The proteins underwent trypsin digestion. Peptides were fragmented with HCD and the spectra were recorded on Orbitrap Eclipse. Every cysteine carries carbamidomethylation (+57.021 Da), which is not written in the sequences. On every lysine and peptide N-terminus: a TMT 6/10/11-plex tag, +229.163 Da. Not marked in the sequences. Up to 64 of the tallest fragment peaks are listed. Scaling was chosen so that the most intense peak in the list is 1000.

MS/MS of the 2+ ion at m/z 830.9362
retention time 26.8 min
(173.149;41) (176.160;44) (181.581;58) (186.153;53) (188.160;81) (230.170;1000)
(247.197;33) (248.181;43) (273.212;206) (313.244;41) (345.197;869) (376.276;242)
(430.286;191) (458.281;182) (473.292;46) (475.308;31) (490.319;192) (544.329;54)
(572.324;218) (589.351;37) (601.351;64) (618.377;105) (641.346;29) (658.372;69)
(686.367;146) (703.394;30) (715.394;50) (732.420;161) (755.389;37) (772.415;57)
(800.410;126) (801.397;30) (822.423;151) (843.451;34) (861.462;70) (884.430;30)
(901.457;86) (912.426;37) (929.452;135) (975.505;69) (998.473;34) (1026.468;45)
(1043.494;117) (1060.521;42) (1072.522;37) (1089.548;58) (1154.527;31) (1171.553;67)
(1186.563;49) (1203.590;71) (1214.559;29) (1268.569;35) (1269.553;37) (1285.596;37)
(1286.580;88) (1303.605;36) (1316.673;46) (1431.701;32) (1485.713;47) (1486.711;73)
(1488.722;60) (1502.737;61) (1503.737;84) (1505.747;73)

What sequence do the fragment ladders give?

The neutral mass calculated from the precursor m/z 830.9362 and charge 2+ is 1659.858 Da.

Start at 19.018 (water plus a proton) and follow the y series from the C-terminus:
y1 376.276: +357.258 = K(+229.16)
y2 490.319: +114.043 = N
y3 618.377: +128.058 = Q
y4 732.420: +114.043 = N
y5 861.462: +129.042 = E
y6 975.505: +114.043 = N
y7 1089.548: +114.043 = N
y8 1203.590: +114.042 = N
y9 1316.673: +113.083 = L/I
Remaining mass between the last y ion and MH+: 344.19 = D with the terminal +229.16

b series from the N-terminal end, starting value H+ (1.007):
b1 345.197: +344.190 = D with the terminal +229.16
b2 458.281: +113.084 = L/I
b3 572.324: +114.043 = N
b4 686.367: +114.043 = N
b5 800.410: +114.043 = N
b6 929.452: +129.042 = E
b7 1043.494: +114.042 = N
b8 1171.553: +128.059 = Q
b9 1285.596: +114.043 = N
From: last b ion; to: whole peptide (MH+ - H2O); difference: 357.26 = K(+229.16)

matched_peptide = DINNNENQNK; calculated_mass = 1659.858 Da. These steps cannot tell L from I.

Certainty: 99%
Identified fragments: 230.170 [tag ion], 345.197 [b1], 376.276 [y1], 430.286 [a2], 458.281 [b2], 473.292 [y2-NH3], 490.319 [y2], 544.329 [a3], 572.324 [b3], 601.351 [y3-NH3], 618.377 [y3], 658.372 [a4], 686.367 [b4], 715.394 [y4-NH3], 732.420 [y4], 772.415 [a5], 800.410 [b5], 822.423 [prec-NH3++], 843.451 [y5-H2O], 861.462 [y5], 901.457 [a6], 912.426 [b6-NH3], 929.452 [b6], 975.505 [y6], 1026.468 [b7-NH3], 1043.494 [b7], 1072.522 [y7-NH3], 1089.548 [y7], 1154.527 [b8-NH3], 1171.553 [b8], 1186.563 [y8-NH3], 1203.590 [y8], 1268.569 [b9-NH3], 1285.596 [b9], 1316.673 [y9]